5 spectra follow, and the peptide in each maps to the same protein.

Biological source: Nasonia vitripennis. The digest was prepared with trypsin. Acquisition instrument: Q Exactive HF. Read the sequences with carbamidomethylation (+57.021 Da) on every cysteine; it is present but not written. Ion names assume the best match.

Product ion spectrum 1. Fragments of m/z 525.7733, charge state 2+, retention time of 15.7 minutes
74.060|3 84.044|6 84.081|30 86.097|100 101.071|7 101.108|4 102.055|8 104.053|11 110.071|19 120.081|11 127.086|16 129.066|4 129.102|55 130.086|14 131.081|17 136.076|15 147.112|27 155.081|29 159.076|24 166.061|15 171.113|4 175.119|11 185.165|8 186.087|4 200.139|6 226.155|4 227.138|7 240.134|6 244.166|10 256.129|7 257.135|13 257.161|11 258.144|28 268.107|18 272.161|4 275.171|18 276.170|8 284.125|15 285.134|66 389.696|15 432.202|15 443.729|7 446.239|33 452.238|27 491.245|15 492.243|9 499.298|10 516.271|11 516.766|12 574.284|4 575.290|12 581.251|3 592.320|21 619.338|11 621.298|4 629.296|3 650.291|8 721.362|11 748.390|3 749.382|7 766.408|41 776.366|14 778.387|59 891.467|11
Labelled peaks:
74.060 immonium T
84.044 immonium Q-NH3
84.081 immonium K-NH3
101.071 immonium Q
101.108 immonium K
110.071 immonium H
120.081 immonium F
129.102 y1-H2O
130.086 y1-NH3
147.112 y1
257.161 y2-H2O
258.144 y2-NH3
275.171 y2
285.134 b2
432.202 b3
452.238 y7++
491.245 y4
492.243 FKTD internal
516.766 precursor-H2O++
619.338 y5
749.382 y6-NH3
766.408 y6
776.366 b6
Proposed peptide: FHFKTDQK
Assignment confidence: 99%

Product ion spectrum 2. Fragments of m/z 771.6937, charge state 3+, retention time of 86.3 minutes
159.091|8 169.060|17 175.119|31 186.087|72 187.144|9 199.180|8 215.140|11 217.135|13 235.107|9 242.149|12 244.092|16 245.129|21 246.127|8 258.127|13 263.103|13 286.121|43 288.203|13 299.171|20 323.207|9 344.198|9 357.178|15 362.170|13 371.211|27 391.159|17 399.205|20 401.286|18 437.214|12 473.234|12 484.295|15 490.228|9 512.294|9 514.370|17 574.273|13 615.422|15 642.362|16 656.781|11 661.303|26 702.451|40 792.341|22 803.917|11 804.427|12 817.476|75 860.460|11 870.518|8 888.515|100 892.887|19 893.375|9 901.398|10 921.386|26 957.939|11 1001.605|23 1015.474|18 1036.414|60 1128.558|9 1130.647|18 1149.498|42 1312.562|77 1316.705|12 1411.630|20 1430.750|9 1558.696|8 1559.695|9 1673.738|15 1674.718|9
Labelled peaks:
175.119 y1
258.127 a3
286.121 b3
357.178 LQD internal
362.170 DFV internal
371.211 a4
391.159 QDF internal
399.205 b4
437.214 y3
484.295 a5
490.228 QDFV internal
512.294 b5
574.273 y4
656.781 y10++
661.303 y5
792.341 y6
892.887 y14-NH3++
901.398 y14++
921.386 y7
957.939 y15++
1036.414 y8
1149.498 y9
1312.562 y10
1411.630 y11
1558.696 y12
1559.695 y12 M+1
1673.738 y13
Proposed peptide: GPMLLQDFVYLDEMSHFDR
Assignment confidence: 99%
Apparently also in the isolation window: GQLPFVELNGEEIADSTIILR (3+), giving b2 186.087, y2 288.203, b3 299.171, y3 401.286, y4 514.370, y5 615.422, b6 642.362, y6 702.451, y7 817.476, y8 888.515, y9 1001.605, y10 1130.647, y12 1316.705, y13 1430.750

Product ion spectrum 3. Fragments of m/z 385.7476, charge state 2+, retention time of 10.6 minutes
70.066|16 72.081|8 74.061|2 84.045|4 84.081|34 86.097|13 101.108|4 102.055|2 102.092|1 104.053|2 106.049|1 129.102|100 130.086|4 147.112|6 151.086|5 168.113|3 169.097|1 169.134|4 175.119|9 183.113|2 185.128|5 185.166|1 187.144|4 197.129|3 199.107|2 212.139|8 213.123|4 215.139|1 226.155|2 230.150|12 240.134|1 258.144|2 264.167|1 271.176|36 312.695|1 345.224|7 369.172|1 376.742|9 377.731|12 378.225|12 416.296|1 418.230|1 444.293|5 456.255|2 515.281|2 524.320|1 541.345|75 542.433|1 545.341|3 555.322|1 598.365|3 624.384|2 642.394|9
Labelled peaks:
70.066 immonium P
72.081 immonium V
74.061 immonium T
84.081 immonium K-NH3
101.108 a1
169.134 PV-CO internal
175.119 y1
197.129 PV internal
199.107 TP internal
212.139 b2-H2O
213.123 b2-NH3
230.150 b2
271.176 y5++
312.695 y6-H2O++
345.224 y3
376.742 precursor-H2O++
444.293 y4
524.320 y5-NH3
541.345 y5
624.384 y6-H2O
642.394 y6
Proposed peptide: KTPVAVR
Assignment confidence: 99%

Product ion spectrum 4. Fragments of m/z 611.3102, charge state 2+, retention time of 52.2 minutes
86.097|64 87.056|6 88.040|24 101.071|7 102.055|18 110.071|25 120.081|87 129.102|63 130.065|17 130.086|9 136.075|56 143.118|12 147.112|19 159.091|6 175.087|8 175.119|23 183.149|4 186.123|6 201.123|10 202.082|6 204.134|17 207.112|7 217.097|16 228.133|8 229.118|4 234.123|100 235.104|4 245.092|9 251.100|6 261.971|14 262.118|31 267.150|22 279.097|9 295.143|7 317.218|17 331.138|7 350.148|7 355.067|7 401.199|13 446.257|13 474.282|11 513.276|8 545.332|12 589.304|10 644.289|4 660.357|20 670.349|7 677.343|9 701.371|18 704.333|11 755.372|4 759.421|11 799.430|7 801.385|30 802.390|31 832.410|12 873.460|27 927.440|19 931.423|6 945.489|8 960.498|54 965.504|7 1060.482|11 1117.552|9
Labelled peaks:
86.097 immonium L/I
87.056 a1
88.040 immonium D
102.055 immonium E
120.081 immonium F
129.102 y1-H2O
130.086 y1-NH3
147.112 y1
186.123 y2-H2O
201.123 VE-CO internal
202.082 SN internal
204.134 y2
229.118 VE internal
234.123 a2
245.092 b2-NH3
262.118 b2
317.218 y3
331.138 b3-H2O
446.257 y4
545.332 y5
660.357 y6
759.421 y7
873.460 y8
960.498 y9
Proposed peptide: NFSNVDVELGK
Assignment confidence: 99%
Apparently also in the isolation window: IKNGEQVEEPDDWLR (3+), giving y1 175.119, y3 474.282, y4 589.304, b6 670.349, y5 704.333, y6 801.385

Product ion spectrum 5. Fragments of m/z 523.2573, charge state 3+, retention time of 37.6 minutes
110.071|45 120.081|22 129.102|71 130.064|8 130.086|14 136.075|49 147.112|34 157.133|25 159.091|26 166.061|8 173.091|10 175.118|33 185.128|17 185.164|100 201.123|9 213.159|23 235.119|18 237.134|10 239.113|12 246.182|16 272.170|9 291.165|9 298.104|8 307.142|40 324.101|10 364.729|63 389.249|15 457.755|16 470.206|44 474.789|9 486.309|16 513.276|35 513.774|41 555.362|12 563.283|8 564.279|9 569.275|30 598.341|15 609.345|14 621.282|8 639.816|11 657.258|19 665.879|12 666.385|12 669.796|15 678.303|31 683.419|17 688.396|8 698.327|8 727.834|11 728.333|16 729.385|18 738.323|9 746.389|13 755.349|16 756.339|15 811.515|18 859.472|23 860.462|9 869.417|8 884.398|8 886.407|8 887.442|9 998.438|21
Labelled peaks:
129.102 y1-H2O
130.086 y1-NH3
136.075 immonium Y
147.112 y1
159.091 immonium W
185.164 a2
213.159 b2
307.142 y2
470.206 y3
569.275 y4
621.282 y9++
669.796 y10-NH3++
678.303 y10++
727.834 y11++
728.333 y11++ M+1
738.323 y5-NH3
755.349 y5
884.398 y6
998.438 y7
Proposed peptide: LVNDKNEWVYCK
Assignment confidence: 99%

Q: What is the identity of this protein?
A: Catalase (A0A7M7QCG1).

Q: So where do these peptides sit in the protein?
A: GPMLLQDFVYLDEMSHFDR (150-168), KTPVAVR (208-214), LVNDKNEWVYCK (324-335), FHFKTDQK (336-343), NFSNVDVELGK (583-593).

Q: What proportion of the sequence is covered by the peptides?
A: The covered part amounts to 57 of 615 residues (9%).